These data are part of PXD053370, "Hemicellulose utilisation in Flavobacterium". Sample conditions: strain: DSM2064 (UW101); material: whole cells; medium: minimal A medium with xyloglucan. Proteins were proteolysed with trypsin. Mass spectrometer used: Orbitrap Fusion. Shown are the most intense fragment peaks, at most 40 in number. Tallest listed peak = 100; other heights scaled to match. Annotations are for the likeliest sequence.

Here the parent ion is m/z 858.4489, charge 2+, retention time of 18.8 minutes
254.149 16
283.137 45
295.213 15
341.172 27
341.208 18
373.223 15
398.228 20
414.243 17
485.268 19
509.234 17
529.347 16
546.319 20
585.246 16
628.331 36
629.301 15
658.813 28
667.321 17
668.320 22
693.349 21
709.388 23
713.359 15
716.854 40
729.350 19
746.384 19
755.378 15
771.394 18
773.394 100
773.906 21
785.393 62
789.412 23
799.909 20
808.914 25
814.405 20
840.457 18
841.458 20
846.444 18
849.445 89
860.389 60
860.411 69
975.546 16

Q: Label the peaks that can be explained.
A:
773.394  y13^2+
849.445  prec-H2O^2+
785.393  b14^2+
716.854  y12^2+
658.813  y11-NH3^2+
808.914  y14^2+
709.388  y6
546.319  y5
799.909  y14-H2O^2+
846.444  y7
667.321  y11^2+
629.301  b11^2+

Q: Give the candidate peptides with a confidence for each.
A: VAIVEDDKHYSQALK
Assignment confidence: very high

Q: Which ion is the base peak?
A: m/z 773.394 is assigned as y13^2+, that is, the last 13 residues (IVEDDKHYSQALK), charge 2+.

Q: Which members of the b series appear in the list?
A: b11 and b14.

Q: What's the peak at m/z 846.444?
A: Peak at m/z 846.444, assigned y7: the last 7 residues (HYSQALK), charge 1+.